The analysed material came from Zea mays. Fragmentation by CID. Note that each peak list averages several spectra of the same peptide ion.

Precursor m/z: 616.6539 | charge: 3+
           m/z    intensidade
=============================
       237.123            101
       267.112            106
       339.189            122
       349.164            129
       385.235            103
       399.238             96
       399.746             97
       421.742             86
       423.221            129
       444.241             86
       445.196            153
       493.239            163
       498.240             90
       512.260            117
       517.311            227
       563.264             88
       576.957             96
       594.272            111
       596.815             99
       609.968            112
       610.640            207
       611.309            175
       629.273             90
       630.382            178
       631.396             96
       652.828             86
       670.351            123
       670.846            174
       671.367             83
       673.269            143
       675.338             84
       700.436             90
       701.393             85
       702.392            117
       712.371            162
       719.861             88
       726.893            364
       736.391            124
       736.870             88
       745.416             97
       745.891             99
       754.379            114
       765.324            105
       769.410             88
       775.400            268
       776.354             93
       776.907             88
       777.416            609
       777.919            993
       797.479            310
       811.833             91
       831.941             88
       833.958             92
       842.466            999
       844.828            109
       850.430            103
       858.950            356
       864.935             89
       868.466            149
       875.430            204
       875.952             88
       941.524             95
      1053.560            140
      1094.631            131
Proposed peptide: MYTLFNHVPDGLATIR - 99%
Mods: none
Chemical formula: C84H130N22O23S
Matched intensity: 49%
Stretches of unproven order: N6-H7, G11-R16
Ion assignments: 842.466 y8, 777.919 y14++ M+1, 777.416 y14++, 726.893 y13++, 858.950 y15++, 610.640 parent-H2O+++, 630.382 y6, 670.846 y12++ M+1, 445.196 b7-H2O++, 670.351 y12++, 512.260 int. LFNH, 267.112 a2, 850.430 y15-NH3++, 596.815 y11++, 745.416 y7, 631.396 y6 M+1, 941.524 y9, 498.240 int. FNHV, 629.273 b11-H2O++, 421.742 y8++